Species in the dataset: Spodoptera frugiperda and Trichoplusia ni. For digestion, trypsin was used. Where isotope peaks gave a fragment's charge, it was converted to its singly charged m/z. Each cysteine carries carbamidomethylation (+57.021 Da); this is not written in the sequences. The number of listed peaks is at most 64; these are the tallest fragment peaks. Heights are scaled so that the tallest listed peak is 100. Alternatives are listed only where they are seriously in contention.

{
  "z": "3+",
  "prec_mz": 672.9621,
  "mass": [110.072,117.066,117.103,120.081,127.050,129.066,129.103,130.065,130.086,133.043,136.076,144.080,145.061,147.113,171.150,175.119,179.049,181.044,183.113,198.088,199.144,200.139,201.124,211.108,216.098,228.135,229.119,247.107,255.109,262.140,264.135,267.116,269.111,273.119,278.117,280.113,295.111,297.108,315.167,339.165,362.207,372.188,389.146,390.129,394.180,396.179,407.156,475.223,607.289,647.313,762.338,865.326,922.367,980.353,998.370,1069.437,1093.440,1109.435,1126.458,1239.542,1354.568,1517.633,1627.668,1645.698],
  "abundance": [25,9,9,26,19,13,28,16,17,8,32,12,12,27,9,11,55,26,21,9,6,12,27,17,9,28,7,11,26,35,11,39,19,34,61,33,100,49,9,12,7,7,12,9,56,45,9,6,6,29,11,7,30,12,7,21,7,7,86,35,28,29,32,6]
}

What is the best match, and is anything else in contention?
GSQVQYDIGFCDNRDDK, 99%

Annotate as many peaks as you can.
147.113 y1; 262.140 y2; 647.313 y5; 762.338 y6; 922.367 y7; 1069.437 y8; 1126.458 y9; 1239.542 y10; 1354.568 y11; 1517.633 y12; 1645.698 y13; 145.061 b2; 273.119 b3; 372.188 b4; 129.103 y1-H2O; 130.086 y1-NH3; 1109.435 y9-NH3; 1627.668 y13-H2O; 127.050 b2-H2O; 255.109 b3-H2O; 117.066 a2; 315.167 SQV internal; 407.156 QYD internal; 120.081 immonium F; 133.043 immonium C(cam); 136.076 immonium Y

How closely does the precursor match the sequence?
m/z (calc) = 672.9620; error = +0.1 ppm.

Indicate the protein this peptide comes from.
Cytoplasmic tRNA 2-thiolation protein 2 (LOC118279551, A0A9R0ES08, Spodoptera frugiperda), residues 200 to 216; it is shared, with other genes numbering 1.